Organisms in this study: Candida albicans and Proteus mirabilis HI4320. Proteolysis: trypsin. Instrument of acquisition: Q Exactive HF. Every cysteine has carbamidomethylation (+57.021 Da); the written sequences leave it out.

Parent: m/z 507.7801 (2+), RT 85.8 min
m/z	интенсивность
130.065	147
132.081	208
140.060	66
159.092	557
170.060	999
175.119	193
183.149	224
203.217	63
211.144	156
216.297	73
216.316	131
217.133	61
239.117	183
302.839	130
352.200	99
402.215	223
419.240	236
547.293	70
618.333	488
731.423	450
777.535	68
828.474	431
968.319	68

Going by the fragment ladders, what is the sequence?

The neutral mass of the precursor (m/z 507.7801, 2+) is 1013.546 Da.

The y ions, taken from the C-terminus, build up from water plus a proton (19.018):
y1 175.119: +156.101 = R
y3 419.240: +244.121 = a gap that could be F + P, or L/I + M
y4 547.293: +128.053 = Q
y5 618.333: +71.040 = A
y6 731.423: +113.090 = L/I
y7 828.474: +97.051 = P
Beyond the last y ion, up to the whole peptide (MH+): 186.08 = W

That gives WPLAQ{244.121}R; these steps do not settle the rest. Each L may be isoleucine.

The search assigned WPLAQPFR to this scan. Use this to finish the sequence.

PF accounts for the 244.121 gap (calc. 244.121).
Peptide mass: 1013.545 Da (calculated).

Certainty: 99%
Explained peaks: {"W immonium": 159.092, "y1": 175.119, "int(PL-28)": 183.149, "int(PL)": 211.144, "y3-17": 402.215, "y3": 419.240, "y4": 547.293, "y5": 618.333, "y6": 731.423, "y7": 828.474}